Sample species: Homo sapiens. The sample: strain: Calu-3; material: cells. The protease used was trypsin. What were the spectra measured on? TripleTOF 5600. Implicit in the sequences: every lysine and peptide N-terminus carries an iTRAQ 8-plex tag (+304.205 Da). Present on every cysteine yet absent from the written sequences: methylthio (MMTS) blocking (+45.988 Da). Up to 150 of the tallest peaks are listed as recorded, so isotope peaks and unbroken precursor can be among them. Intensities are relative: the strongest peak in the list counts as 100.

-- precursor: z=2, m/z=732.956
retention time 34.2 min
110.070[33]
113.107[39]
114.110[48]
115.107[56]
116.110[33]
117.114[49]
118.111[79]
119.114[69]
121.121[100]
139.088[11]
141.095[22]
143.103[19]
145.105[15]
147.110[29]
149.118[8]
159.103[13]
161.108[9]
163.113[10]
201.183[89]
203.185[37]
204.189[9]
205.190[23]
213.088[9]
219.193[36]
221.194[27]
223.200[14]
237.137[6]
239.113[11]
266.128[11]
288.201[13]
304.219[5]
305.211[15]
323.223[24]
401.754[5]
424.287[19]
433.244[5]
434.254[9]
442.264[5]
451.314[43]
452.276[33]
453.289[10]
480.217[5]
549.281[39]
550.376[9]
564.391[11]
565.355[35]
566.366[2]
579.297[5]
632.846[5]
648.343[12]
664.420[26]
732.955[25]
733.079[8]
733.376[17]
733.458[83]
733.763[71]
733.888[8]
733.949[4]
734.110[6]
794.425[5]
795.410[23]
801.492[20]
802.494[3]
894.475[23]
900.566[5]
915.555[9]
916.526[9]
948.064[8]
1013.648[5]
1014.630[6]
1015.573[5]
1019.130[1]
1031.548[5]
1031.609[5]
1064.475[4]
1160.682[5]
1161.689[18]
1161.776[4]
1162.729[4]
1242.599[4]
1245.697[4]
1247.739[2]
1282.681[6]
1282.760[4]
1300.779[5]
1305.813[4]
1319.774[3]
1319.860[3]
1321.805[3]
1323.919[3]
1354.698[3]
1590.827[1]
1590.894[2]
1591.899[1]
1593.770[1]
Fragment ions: 451.314 is y1 +K, 550.376 is y2 +V, 900.566 is y5 +VHN, 1013.648 is y6 +L, 452.276 is b1 +F, 565.355 is b2 +L, 664.420 is b3 +V, 801.492 is b4 +H, 442.264 is y5-NH3^2, 424.287 is a1, 732.955 is precursor^2, 110.070 is imm H, 305.211 is whole tag, 113.107 is reporter ion, 114.110 is reporter ion, 115.107 is reporter ion, 116.110 is reporter ion, 117.114 is reporter ion, 118.111 is reporter ion, 119.114 is reporter ion, 121.121 is reporter ion, 802.494 is b4+i
Assignment: FLVHNVK (confident, 99%)
PTMs: only the fixed ones
Formula: C55[13C]14H113N17[15N]2O15
Matched intensity: 44%
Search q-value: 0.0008
Organism: Homo sapiens
Precursor neutral mass: 1463.897 Da